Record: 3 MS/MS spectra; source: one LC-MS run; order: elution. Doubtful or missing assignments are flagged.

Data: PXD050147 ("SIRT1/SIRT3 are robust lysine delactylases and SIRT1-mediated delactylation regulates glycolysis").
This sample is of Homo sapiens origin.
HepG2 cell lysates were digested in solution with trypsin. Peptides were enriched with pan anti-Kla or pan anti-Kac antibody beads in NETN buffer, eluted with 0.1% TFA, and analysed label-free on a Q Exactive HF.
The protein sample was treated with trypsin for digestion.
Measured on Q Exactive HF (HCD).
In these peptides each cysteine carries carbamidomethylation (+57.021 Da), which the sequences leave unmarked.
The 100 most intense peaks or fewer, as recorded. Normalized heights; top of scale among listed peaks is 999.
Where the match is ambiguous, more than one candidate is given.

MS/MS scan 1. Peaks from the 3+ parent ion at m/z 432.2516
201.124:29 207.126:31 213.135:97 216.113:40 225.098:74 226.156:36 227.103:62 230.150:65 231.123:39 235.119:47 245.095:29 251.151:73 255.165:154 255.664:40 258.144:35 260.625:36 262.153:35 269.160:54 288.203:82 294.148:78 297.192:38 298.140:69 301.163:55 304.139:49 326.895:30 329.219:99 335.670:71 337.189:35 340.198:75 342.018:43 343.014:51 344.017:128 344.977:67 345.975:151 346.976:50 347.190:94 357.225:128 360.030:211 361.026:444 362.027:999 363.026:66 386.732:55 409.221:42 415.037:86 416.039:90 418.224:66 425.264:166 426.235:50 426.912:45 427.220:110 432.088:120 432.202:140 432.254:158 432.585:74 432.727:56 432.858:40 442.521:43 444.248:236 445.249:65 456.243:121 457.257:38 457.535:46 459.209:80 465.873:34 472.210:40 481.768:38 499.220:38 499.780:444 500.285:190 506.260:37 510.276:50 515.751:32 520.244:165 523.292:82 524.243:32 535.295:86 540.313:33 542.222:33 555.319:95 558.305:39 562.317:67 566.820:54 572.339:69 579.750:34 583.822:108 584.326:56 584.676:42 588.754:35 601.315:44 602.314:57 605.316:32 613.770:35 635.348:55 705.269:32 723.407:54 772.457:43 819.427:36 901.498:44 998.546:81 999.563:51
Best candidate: KPAPEK(lac)KPAEK, 0.75
Marked peaks: 499.780 is y8++ | 444.248 is y4 | 500.285 is y8++ iso1 | 427.220 is y4-NH3 | 583.822 is y10++ | 555.319 is y5-NH3 | 347.190 is y3 | 535.295 is y9++ | 523.292 is b5 | 998.546 is y8 | 298.140 is internal APE | 572.339 is y5 | 445.249 is y4 iso1 | 584.326 is y10++ iso1 | 386.732 is y6++ | 723.407 is b6 | 426.235 is y4-H2O | 901.498 is y7 | 772.457 is y6 | 297.192 is b3 | 506.260 is b5-NH3 | 226.156 is b2 | 258.144 is y2-H2O

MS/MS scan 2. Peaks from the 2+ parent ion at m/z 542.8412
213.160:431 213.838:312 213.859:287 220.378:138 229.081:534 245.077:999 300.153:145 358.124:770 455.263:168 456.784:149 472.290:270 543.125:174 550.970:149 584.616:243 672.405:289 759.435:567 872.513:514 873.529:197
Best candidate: LVLSSLPK(lac)R, 0.90
Modifications: lactylation on K8
Monoisotopic mass: 1083.6652 Da
Species: Homo sapiens
Marked peaks: 759.435 is y6 | 872.513 is y7 | 213.160 is b2 | 672.405 is y5 | 472.290 is y3 | 455.263 is y3-NH3

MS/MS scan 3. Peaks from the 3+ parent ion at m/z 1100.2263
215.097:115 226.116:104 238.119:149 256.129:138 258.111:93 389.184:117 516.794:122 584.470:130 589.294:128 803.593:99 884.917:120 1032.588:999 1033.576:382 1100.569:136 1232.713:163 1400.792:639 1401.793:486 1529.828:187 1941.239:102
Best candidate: K(lac)EEM(ox)PATKGGFSFGNVEPASLPSASVFVLGR at M+1, 0.20 or KEEM(ox)PATK(lac)GGFSFGNVEPASLPSASVFVLGR at M+1, 0.15
Positional isomers that this scan does not fully resolve.
Marked peaks for the first candidate: 1032.588 is y10 | 1400.792 is y14 | 1401.793 is y14 iso1 | 1529.828 is y15 | 1232.713 is y12 | 238.119 is internal PAS-H2O | 256.129 is internal PAS | 516.794 is y10++ | 884.917 is b16++